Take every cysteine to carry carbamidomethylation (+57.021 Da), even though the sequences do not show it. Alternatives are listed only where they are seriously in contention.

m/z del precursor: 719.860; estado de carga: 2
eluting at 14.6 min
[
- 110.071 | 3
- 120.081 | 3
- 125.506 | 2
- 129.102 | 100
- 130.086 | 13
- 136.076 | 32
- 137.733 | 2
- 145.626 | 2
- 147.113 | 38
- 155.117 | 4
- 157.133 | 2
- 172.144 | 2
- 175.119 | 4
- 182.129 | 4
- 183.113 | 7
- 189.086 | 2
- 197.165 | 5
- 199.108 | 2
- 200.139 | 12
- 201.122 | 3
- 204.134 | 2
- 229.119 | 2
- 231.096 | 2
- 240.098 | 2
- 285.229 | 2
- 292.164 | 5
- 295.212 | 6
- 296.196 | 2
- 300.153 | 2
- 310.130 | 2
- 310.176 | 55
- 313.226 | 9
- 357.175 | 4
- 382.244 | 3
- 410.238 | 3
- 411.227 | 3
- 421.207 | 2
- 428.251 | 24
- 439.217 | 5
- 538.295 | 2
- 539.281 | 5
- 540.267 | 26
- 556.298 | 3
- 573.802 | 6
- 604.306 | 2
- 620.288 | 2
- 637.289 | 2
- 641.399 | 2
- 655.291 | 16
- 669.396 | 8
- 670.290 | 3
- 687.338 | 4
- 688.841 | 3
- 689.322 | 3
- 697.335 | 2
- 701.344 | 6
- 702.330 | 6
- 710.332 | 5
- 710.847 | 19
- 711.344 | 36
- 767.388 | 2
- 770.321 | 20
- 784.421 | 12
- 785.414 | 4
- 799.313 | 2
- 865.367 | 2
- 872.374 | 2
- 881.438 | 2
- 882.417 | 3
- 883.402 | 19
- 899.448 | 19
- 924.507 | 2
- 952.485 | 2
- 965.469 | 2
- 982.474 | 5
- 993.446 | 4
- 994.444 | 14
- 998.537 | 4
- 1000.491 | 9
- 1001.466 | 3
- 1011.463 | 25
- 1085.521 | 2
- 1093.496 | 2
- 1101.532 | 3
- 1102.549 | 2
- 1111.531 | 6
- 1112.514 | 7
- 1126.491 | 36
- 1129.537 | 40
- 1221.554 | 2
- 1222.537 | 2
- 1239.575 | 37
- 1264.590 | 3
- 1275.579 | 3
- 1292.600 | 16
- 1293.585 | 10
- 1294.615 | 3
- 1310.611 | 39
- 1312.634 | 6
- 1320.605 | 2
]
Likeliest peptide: KALDQLDDTEYK (firm)
Modifications: none
Formula: C62H99N15O24
Monoisotopic mass: 1437.6987 Da
Matched intensity: 85%
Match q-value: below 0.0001
Protein: Apolipoprotein AI (F2P81_017461, A0A2U9B5W9)
Residues: 49-60
Observed mass: 1437.705 Da
Residues whose order the peaks leave open: none
What each peak is: 129.102 y1-18, 130.086 y1-17, 136.076 imm(Y), 147.113 y1, 172.144 a2, 182.129 b2-18, 183.113 b2-17, 200.139 b2, 201.122 int LD-28, 229.119 int LD, 231.096 int TE, 285.229 a3, 292.164 y2-18, 295.212 b3-18, 296.196 b3-17, 300.153 int ALD, 310.176 y2, 313.226 b3, 357.175 int LDQ, 410.238 b4-18, 411.227 b4-17, 421.207 y3-18, 428.251 b4, 439.217 y3, 538.295 b5-18, 539.281 b5-17, 540.267 y4, 620.288 y10^2+, 637.289 y5-18, 641.399 a6, 655.291 y5, 669.396 b6, 710.847 prec-18^2+, 711.344 prec-17^2+, 767.388 b7-17, 770.321 y6, 784.421 b7, 881.438 b8-18, 882.417 b8-17, 883.402 y7, 899.448 b8, 993.446 y8-18, 994.444 y8-17, 1000.491 b9, 1011.463 y8, 1111.531 b10-18, 1112.514 b10-17, 1126.491 y9, 1129.537 b10, 1221.554 y10-18, 1222.537 y10-17, 1239.575 y10, 1275.579 b11-17, 1292.600 b11, 1293.585 y11-17, 1310.611 y11

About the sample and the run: The sample was sourced from Scophthalmus maximus. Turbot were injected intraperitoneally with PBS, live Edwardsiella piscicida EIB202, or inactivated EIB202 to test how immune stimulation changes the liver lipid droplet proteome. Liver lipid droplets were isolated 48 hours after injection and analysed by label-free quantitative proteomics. Experimental condition: material: liver lipid droplets; time: 48 hours post-injection; treatment: PBS injection (control). The digestion used trypsin. The mass spectrometer used was Q Exactive HF, with HCD as the fragmentation method.